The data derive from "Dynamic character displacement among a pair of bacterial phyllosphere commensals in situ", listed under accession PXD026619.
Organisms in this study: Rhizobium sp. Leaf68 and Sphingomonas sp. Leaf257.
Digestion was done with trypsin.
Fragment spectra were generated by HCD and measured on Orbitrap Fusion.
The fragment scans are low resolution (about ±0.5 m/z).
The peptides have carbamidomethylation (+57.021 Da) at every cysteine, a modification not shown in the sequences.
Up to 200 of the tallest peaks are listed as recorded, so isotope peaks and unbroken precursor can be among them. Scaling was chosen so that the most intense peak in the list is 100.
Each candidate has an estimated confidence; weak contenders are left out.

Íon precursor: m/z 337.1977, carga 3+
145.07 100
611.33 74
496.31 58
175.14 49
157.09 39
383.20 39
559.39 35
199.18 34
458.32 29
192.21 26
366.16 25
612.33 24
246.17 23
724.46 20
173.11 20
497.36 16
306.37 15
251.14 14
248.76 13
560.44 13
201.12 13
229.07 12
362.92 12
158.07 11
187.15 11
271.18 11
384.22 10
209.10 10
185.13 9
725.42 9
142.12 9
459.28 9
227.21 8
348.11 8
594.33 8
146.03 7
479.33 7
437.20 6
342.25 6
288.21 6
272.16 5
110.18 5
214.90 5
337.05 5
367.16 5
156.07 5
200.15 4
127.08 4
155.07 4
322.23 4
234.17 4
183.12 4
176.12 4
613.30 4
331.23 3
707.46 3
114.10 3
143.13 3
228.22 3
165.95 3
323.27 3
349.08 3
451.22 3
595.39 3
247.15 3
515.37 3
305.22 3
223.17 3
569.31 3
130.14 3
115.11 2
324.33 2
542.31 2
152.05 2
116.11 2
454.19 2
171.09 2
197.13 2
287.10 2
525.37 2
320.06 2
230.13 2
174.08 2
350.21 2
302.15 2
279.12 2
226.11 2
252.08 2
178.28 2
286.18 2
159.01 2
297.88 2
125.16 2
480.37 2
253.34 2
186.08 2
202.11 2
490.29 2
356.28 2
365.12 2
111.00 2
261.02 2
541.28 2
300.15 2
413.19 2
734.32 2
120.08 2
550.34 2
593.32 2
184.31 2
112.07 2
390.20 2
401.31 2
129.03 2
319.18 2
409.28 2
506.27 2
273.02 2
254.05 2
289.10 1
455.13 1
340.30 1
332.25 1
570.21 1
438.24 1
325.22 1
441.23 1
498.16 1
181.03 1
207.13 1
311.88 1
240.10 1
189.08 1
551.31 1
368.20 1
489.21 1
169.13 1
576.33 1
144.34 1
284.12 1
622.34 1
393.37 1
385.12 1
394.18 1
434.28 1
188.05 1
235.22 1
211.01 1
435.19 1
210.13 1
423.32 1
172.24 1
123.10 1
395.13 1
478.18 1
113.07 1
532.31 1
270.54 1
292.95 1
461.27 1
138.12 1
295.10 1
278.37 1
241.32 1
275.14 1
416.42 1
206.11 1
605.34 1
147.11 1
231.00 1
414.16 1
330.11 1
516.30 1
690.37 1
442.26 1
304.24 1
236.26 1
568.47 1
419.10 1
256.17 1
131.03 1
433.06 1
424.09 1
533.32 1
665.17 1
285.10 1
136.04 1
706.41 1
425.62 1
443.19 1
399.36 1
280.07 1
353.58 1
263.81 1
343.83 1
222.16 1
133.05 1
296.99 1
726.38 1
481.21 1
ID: TAIIDIHAR
Estimated confidence: 99%
Mods: none
Molecular formula: C44H76N14O13
Theoretical neutral mass: 1008.5716 Da
Precursor error: -0.4 ppm
Explained intensity: 52%
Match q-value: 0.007
Observed mass: 1008.571 Da
Order not fixed by the main ion series: T1-A2
Fragment annotation: 110.18 = Imm-H; 145.07 = a2; 155.07 = b2-H2O; 157.09 = y1-H2O; 173.11 = b2; 175.14 = y1; 192.21 = y3++; 246.17 = y2; 248.76 = y4++ or b5-H2O++; 306.37 = y5++; 362.92 = y6++; 366.16 = y3-NH3; 367.16 = y3-NH3 M+1; 383.20 = y3; 384.22 = y3 M+1; 496.31 = y4; 497.36 = y4 M+1; 611.33 = y5; 612.33 = y5 M+1; 724.46 = y6; 725.42 = y6 M+1